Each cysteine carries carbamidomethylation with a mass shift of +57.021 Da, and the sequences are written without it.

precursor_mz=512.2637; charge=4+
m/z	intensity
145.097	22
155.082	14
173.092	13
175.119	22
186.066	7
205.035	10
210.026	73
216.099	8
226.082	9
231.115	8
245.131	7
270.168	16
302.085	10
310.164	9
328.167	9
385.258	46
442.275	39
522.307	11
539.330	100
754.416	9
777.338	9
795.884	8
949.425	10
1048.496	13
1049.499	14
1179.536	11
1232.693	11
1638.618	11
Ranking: {"ATNEKEFEVMITNPGPLR": "confident"}
Mods: none; Elemental formula: C89H144N24O29S; Calculated mass: 2045.0252 Da; Precursor mass error: +0.3 ppm; Share of listed intensity explained: 69%; Bond coverage: 9 of 17; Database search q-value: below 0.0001; From protein: Mitochondrial RNA binding complex 1 subunit (LtaPh_3327400, A0A640KWS6); Protein positions: 158-175; Precursor neutral mass: 2045.026 Da; Order not fixed by the main ion series: A1-T2, N3-E8, T12-N13, P16-L17
What each peak is:
175.12: y1
385.26: y3
442.28: y4
539.33: y5
270.17: y5++
754.42: y7
173.09: b2
949.43: b8
1048.50: b9
1179.54: b10
522.31: y5-NH3
155.08: b2-H2O
145.10: a2
216.10: TN internal
231.12: VM internal
245.13: MI internal
1049.50: b9 isotope

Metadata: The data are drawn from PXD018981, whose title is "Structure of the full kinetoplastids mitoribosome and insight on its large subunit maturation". Organisms in this study: Leishmania tarentolae and Trypanosoma cruzi cruzi. For digestion, trypsin was used. Measured on Q Exactive (HCD).